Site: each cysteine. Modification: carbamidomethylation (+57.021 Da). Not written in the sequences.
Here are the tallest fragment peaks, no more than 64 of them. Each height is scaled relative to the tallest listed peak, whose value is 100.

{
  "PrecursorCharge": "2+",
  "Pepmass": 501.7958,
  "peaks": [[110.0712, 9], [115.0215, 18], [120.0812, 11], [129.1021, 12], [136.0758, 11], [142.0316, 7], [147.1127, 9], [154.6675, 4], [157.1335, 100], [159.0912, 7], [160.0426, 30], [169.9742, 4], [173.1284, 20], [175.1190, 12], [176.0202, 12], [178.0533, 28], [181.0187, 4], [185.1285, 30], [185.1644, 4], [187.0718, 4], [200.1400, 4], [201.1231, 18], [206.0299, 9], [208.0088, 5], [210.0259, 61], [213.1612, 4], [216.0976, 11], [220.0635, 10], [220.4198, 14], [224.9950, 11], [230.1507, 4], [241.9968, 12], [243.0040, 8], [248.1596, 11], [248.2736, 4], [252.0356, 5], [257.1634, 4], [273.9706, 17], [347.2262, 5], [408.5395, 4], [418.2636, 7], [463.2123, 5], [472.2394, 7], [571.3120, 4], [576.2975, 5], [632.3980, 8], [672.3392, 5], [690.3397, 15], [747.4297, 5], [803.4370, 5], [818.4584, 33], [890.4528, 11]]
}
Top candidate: AIADTLAVTK
Confidence: low
Alternatives: ALADTLAVTK - low
Fragment matches under the best match:
157.1335 → a2
818.4584 → y8
185.1285 → b2
129.1021 → y1-H2O
248.1596 → y2
147.1127 → y1
632.3980 → y6
472.2394 → b5
418.2636 → y4
347.2262 → y3
747.4297 → y7
230.1507 → y2-H2O

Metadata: The protease here was trypsin. Data acquired on Orbitrap Fusion. The software merged each recognised isotope cluster into one peak at charge 1.